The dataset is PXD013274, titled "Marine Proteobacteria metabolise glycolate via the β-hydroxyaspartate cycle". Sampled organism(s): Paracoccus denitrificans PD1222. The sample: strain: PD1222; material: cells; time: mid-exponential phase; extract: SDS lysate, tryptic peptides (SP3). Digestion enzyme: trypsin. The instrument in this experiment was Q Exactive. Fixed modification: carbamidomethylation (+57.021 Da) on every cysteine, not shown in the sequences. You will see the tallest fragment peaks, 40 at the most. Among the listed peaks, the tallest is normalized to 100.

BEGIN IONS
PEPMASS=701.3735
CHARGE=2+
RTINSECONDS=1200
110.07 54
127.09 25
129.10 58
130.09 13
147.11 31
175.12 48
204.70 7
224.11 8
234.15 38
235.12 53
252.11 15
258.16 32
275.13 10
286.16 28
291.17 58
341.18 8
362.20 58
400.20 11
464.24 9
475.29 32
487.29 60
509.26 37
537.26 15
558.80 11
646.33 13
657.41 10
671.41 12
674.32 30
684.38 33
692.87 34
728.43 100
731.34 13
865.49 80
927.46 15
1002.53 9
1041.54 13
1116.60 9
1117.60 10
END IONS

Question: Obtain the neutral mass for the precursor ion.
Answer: The expression (m/z − 1.00728) × 2 evaluates to 1400.732 Da.

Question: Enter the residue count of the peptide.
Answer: Peptide length = 13 residues.

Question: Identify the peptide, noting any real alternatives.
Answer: VWNHHGPVLAGSK
Assignment confidence: almost certain
Not ruled out: none

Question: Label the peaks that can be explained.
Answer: 110.07: imm(H) | 129.10: y1-18 | 130.09: y1-17 | 147.11: y1 | 224.11: int. NH-28 | 234.15: y2 | 252.11: int. NH | 258.16: a2 | 275.13: int. HH | 286.16: b2 | 291.17: y3 | 362.20: y4 | 400.20: b3 | 464.24: b8^2 | 475.29: y5 | 509.26: a4 | 537.26: b4 | 558.80: y11^2 | 646.33: a5 | 671.41: y7 | 674.32: b5 | 692.87: prec-17^2 | 728.43: y8 | 731.34: b6 | 865.49: y9 | 927.46: b8 | 1116.60: y11 | 1117.60: y11+i

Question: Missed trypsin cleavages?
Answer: Missed sites: 0.